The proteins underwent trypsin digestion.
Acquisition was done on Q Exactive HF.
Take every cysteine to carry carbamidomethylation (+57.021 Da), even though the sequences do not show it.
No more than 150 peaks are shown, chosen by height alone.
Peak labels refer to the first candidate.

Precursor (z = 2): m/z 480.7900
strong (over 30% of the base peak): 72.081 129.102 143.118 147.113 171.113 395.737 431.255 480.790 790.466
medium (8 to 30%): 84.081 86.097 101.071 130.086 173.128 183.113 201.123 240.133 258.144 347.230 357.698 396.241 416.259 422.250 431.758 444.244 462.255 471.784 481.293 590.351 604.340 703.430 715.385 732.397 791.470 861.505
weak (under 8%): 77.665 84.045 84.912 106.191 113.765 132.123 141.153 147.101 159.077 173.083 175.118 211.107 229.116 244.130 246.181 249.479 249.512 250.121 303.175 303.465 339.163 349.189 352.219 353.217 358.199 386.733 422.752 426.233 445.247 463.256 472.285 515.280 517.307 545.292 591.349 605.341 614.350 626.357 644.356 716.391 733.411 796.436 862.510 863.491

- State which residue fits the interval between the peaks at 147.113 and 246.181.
  The step is 99.068; valine (V) has residue mass 99.068 and matches it.

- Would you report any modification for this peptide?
  None to report.

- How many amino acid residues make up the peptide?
  9 residues.

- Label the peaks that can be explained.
  147.11 y1 +K | 246.18 y2 +V | 347.23 y3 +T | 462.26 y4 +D | 590.35 y5 +K | 703.43 y6 +L | 352.22 y6 2+ | 790.47 y7 +S | 395.74 y7 2+ | 861.51 y8 +A | 431.26 y8 2+ | 171.11 b2 +VA | 258.14 b3 +S | 614.35 b6 +LKD | 129.10 y1-H2O | 130.09 y1-NH3 | 444.24 y4-H2O | 386.73 y7-H2O 2+ | 422.25 y8-H2O 2+ | 240.13 b3-H2O | 353.22 b4-H2O | 143.12 a2 | 471.78 precursor-H2O 2+ | 480.79 precursor 2+ | 159.08 int. AS | 173.13 int. SL-CO | 183.11 int. SL-H2O | 201.12 int. SL | 244.13 int. KD | 72.08 imm. V | 84.08 imm. K-NH3 | 86.10 imm. L/I | 396.24 y7 2+ 13C | 422.75 y8-H2O 2+ 13C | 431.76 y8 2+ 13C | 445.25 y4-H2O 13C | 463.26 y4 13C | 472.29 precursor-H2O 2+ 13C | 481.29 precursor 2+ 13C | 591.35 y5 13C | 791.47 y7 13C | 862.51 y8 13C

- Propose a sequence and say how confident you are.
  VASLKDTVK (confidence 0.99)
Further peaks fit a co-eluting peptide: EVQSTLQR/2 at m/z 480.76, with 175.12 y1 | 229.12 b2 | 303.18 y2 | 416.26 y3 | 517.31 y4 | 604.34 y5 | 732.40 y6